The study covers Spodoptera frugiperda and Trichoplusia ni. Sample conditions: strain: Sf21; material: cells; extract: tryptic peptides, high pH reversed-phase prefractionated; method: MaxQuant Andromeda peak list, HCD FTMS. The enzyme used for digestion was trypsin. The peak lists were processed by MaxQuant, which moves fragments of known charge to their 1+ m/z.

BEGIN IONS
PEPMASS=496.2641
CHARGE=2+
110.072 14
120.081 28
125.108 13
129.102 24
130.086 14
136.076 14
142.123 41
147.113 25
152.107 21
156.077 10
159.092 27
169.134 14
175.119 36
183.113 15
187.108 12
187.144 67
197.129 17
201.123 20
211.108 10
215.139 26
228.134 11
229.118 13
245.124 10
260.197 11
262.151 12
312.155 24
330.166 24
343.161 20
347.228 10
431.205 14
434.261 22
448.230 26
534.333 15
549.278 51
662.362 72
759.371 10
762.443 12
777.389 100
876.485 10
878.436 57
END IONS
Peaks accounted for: y1 (175.12); y2 (262.15); y3 (448.23); y4 (549.28); y5 (662.36); y6 (777.39); y7 (878.44); b2 (215.14); b3 (330.17); y2-NH3 (245.12); y3-NH3 (431.21); y6-H2O (759.37); b2-H2O (197.13); b3-H2O (312.16); a2 (187.14); int. DL-CO (201.12); int. DL (229.12); W immonium (159.09)
Candidate peptides:
1) LTDLTWSR (99%)
PTMs: none; Chemical formula: C44H70N12O14; Theoretical neutral mass: 990.5134 Da; Precursor error: +0.2 ppm; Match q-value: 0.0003